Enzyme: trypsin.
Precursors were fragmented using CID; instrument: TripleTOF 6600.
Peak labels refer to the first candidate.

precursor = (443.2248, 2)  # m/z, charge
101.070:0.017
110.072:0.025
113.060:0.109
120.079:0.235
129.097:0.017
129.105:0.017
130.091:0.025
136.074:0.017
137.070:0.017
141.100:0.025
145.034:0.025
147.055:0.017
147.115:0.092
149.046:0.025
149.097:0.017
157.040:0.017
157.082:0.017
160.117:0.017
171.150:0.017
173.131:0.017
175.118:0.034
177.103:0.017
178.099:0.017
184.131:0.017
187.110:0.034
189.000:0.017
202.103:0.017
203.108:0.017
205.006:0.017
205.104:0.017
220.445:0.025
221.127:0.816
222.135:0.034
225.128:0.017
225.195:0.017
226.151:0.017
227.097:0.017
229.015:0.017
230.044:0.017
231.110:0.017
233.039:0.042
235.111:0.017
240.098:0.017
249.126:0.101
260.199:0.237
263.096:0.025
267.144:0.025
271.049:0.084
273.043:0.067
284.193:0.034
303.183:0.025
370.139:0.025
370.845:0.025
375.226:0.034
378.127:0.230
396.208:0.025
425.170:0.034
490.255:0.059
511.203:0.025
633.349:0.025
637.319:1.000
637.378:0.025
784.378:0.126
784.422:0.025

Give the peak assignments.
* 147.115 = y1 +K
* 260.199 = y2 +I
* 375.226 = y3 +D
* 490.255 = y4 +D
* 637.319 = y5 +F
* 249.126 = b2 +TF
* 129.105 = y1-H2O
* 231.110 = b2-H2O
* 221.127 = a2
* 120.079 = immonium F

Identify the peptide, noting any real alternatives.
- TFFDDIK, 0.99

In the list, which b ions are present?
b2.